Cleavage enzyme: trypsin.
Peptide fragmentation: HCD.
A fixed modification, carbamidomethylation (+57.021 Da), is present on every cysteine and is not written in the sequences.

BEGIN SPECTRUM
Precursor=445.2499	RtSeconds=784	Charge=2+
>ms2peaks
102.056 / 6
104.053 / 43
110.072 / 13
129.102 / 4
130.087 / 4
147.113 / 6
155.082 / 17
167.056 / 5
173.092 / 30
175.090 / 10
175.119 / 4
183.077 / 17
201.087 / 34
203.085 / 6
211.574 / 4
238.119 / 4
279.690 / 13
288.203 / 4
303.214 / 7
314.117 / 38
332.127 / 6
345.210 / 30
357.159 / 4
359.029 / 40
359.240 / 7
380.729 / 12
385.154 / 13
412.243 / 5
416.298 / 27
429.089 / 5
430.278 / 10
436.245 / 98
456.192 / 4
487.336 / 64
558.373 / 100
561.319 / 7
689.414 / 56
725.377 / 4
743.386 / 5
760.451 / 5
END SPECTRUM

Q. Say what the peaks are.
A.
  147.113 y1
  303.214 y2
  416.298 y3
  487.336 y4
  558.373 y5
  279.690 y5^2
  689.414 y6
  345.210 y6^2
  760.451 y7
  380.729 y7^2
  201.087 b2
  332.127 b3
  743.386 b7
  129.102 y1-H2O
  130.087 y1-NH3
  183.077 b2-H2O
  314.117 b3-H2O
  385.154 b4-H2O
  456.192 b5-H2O
  725.377 b7-H2O
  102.056 a1
  173.092 a2
  436.245 prec-H2O^2
  175.090 int. AM-CO
  203.085 int. AM
  104.053 Imm-M

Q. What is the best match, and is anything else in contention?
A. EAMAALRK (prob. 0.99)

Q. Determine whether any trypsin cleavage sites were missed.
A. Yes: after R7 (1 in all).

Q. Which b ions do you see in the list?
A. b2, b3 and b7.